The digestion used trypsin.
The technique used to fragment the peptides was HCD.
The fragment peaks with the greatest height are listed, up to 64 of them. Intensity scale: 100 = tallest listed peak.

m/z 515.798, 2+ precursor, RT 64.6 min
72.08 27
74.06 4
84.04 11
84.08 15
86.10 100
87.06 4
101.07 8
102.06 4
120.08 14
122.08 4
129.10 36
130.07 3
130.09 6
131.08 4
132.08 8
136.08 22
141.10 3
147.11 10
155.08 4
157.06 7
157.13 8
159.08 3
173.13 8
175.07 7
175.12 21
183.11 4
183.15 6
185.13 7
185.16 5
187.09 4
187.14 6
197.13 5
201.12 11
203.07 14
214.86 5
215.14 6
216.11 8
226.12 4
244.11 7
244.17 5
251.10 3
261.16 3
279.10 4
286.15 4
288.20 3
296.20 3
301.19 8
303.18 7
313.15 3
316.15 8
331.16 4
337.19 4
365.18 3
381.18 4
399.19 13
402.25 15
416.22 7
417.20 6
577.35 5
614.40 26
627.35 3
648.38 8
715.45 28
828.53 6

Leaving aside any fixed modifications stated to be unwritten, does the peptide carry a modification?
None.

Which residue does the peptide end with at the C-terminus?
Arginine [R].

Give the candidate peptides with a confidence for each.
SDLTVLVQR - 99%

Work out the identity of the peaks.
immonium V (72.08) | immonium T (74.06) | immonium Q-NH3 (84.04) | immonium L/I (86.10) | immonium Q (101.07) | int. TV-CO (173.13) | a2 (175.07) | y1 (175.12) | int. TV-H2O (183.11) | int. LT-CO (187.14) | int. LT-H2O (197.13) | int. TV (201.12) | b2 (203.07) | int. LT (215.14) | y2-NH3 (286.15) | y2 (303.18) | b3 (316.15) | b4-H2O (399.19) | y3 (402.25) | b4 (417.20) | y5 (614.40) | y6 (715.45) | y7 (828.53)

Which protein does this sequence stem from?
RRM domain-containing protein (PANT1444_LOCUS18097, A0A7S0HYH2, Phaeocystis antarctica), residues 79 to 87.

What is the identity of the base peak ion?
Assignment for m/z 86.10: immonium L/I, i.e. the immonium ion of leucine or isoleucine.

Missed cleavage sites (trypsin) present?
None present.

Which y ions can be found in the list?
y1, y2, y3, y5, y6 and y7.